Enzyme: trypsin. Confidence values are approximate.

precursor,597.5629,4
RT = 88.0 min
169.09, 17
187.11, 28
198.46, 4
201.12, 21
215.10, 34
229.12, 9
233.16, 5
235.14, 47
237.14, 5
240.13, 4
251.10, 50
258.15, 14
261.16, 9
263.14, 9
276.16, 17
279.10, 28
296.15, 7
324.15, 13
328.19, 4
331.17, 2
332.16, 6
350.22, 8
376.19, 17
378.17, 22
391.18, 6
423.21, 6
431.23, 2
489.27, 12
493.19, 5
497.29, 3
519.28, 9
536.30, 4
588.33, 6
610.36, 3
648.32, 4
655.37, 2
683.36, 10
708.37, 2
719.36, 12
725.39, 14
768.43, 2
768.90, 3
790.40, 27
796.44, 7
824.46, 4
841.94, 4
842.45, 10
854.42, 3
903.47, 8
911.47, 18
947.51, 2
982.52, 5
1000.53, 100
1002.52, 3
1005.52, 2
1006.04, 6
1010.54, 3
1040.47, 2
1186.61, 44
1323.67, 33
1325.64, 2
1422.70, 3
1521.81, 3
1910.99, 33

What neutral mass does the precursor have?
The m/z less the proton mass (1.00728), all multiplied by 4, is 2386.222 Da.

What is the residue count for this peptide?
20 residues.

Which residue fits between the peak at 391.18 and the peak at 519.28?
Gap of 128.10 observed, consistent with residue mass 128.09 for lysine (K).

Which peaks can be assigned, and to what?
187.11 a2, 201.12 internal DL-CO, 215.10 b2, 229.12 internal DL, 233.16 internal LF-CO, 235.14 internal YV-CO, 237.14 internal VH, 251.10 internal DY-CO, 258.15 y2-H2O, 261.16 internal LF, 263.14 internal YV, 276.16 y2, 279.10 internal DY, 296.15 internal HW-CO, 324.15 internal HW, 328.19 internal VDL, 350.22 internal LVH, 376.19 internal DLF, 378.17 b3, 391.18 y3, 423.21 internal VHW, 489.27 internal DLFL, 493.19 internal DYVD, 497.29 internal FLVH, 519.28 y4, 536.30 internal LVHW, 610.36 internal PIAAEK, 648.32 y5, 719.36 y6, 768.43 y13++, 790.40 y7, 841.94 y14++, 903.47 y8, 982.52 y9-H2O, 1000.53 y9, 1186.61 y10, 1323.67 y11, 1910.99 y16

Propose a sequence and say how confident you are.
VDYVDLFLVHWPIAAEKDEK [99%]

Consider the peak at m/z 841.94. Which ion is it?
m/z: 841.94 | Ion: y14++ | Description: the last 14 residues (FLVHWPIAAEKDEK), charge 2+

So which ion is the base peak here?
Peak at m/z 1000.53, assigned y9: the last 9 residues (PIAAEKDEK), charge 1+.